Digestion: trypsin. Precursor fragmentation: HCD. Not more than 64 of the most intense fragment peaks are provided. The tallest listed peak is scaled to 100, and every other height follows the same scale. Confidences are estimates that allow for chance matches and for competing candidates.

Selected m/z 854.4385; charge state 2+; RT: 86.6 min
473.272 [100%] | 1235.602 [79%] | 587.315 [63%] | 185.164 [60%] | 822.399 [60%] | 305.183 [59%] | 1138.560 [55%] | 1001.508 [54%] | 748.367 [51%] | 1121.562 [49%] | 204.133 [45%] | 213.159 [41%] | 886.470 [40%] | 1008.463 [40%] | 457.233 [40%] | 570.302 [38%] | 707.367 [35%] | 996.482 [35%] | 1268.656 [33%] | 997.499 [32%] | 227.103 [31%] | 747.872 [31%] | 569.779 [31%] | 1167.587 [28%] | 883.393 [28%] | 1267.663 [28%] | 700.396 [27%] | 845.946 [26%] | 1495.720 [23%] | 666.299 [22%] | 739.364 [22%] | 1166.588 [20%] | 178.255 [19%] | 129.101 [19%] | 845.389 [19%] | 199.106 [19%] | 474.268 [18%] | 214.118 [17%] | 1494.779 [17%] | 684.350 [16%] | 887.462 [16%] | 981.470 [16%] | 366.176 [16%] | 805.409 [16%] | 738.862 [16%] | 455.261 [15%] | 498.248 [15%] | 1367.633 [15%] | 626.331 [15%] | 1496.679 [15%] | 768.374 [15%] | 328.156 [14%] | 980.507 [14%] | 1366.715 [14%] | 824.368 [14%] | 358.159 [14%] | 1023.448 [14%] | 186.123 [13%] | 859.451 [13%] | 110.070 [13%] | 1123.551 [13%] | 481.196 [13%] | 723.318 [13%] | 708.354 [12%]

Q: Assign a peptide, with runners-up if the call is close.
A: VIEDLHDWINPATGK
ID confidence: 0.99

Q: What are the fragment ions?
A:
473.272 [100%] [y5] | 1235.602 [79%] [b10] | 587.315 [63%] [y6] | 185.164 [60%] [a2] | 822.399 [60%] [b7] | 305.183 [59%] [y3] | 1138.560 [55%] [y10] | 1001.508 [54%] [y9] | 748.367 [51%] [y13 2+] | 1121.562 [49%] [b9] | 204.133 [45%] [y2] | 213.159 [41%] [b2] | 886.470 [40%] [y8] | 1008.463 [40%] [b8] | 457.233 [40%] [b4] | 570.302 [38%] [?] | 707.367 [35%] [b6] | 996.482 [35%] [?] | 1268.656 [33%] [?] | 997.499 [32%] [?] | 227.103 [31%] [?] | 747.872 [31%] [?] | 569.779 [31%] [y10 2+] | 1167.587 [28%] [?] | 883.393 [28%] [?] | 1267.663 [28%] [?] | 700.396 [27%] [y7] | 845.946 [26%] [?] | 1495.720 [23%] [y13] | 666.299 [22%] [?] | 739.364 [22%] [y13-H2O 2+] | 1166.588 [20%] [?] | 178.255 [19%] [?] | 129.101 [19%] [y1-H2O] | 845.389 [19%] [?] | 199.106 [19%] [?] | 474.268 [18%] [?] | 214.118 [17%] [?] | 1494.779 [17%] [?] | 684.350 [16%] [?] | 887.462 [16%] [?] | 981.470 [16%] [?] | 366.176 [16%] [int(DLH)] | 805.409 [16%] [?] | 738.862 [16%] [?] | 455.261 [15%] [y5-H2O] | 498.248 [15%] [?] | 1367.633 [15%] [?] | 626.331 [15%] [y11 2+] | 1496.679 [15%] [?] | 768.374 [15%] [?] | 328.156 [14%] [?] | 980.507 [14%] [?] | 1366.715 [14%] [?] | 824.368 [14%] [?] | 358.159 [14%] [int(IED)] | 1023.448 [14%] [?] | 186.123 [13%] [y2-H2O] | 859.451 [13%] [?] | 110.070 [13%] [imm H] | 1123.551 [13%] [?] | 481.196 [13%] [?] | 723.318 [13%] [?] | 708.354 [12%] [?]

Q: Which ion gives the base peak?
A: Ion y5 is the peak at m/z 473.272: the last 5 residues (PATGK), charge 1+.

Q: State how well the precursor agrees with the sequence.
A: By calculation the m/z is 854.4387, which means an error of -0.2 ppm.

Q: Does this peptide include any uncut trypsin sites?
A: No missed sites.

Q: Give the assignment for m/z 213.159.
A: That's b2 at m/z 213.159, in other words the first 2 residues (VI), charge 1+.